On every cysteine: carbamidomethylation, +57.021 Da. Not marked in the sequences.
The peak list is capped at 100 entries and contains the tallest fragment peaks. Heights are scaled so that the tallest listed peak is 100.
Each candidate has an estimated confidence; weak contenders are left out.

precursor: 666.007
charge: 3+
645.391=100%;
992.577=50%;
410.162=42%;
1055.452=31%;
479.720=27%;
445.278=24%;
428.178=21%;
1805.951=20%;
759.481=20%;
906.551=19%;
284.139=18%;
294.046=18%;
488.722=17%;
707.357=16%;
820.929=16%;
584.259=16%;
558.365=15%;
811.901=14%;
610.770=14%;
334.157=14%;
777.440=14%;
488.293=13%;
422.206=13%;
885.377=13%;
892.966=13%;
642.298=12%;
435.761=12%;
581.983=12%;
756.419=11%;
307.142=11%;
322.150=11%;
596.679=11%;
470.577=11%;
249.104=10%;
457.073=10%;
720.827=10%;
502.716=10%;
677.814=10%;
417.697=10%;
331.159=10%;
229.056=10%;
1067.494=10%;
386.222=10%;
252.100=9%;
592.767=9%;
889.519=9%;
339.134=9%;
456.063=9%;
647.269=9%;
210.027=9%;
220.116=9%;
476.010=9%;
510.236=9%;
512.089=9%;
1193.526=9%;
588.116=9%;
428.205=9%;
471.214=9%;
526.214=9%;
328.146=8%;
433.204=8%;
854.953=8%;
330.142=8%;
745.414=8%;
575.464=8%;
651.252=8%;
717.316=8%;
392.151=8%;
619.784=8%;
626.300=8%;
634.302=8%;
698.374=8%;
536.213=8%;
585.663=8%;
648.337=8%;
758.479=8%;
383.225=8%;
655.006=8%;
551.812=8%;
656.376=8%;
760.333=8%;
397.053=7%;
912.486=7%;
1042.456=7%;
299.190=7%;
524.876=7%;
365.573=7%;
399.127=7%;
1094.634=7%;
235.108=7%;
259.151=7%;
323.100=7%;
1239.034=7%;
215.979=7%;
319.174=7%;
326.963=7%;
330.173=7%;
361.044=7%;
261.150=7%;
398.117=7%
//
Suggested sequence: DGPSAGVTM[Oxidation]ATSFLSLALNK
Probability: 90%
Next best: nothing close
Chemical formula: C86H142N22O30S | Monoisotopic mass: 1994.9983 Da | Matched intensity: 29% | Bond coverage: 9 of 19 | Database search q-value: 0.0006 | Observed mass: 1994.999 Da | Residues the ladder does not order: D1-G2, P3-A5, T8-T11, S12-F13, A17-K20
Annotation:
m/z 252.10: b3-H2O
m/z 339.13: b4-H2O
m/z 410.16: b5-H2O
m/z 428.18: b5
m/z 445.28: y4
m/z 558.37: y5
m/z 584.26: b7
m/z 645.39: y6
m/z 698.37: y13-NH3²⁺
m/z 756.42: y14²⁺
m/z 758.48: y7
m/z 854.95: y17-H2O²⁺
m/z 885.38: b10-H2O
m/z 912.49: y18²⁺
m/z 992.58: y9
m/z 1805.95: y18-H2O

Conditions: Taxonomy: Saccharomyces cerevisiae. Sample conditions: material: mitochondria. The sample was digested using trypsin. Instrument of acquisition: impact II. Fragments with a clear isotope pattern were recalculated as singly charged ions.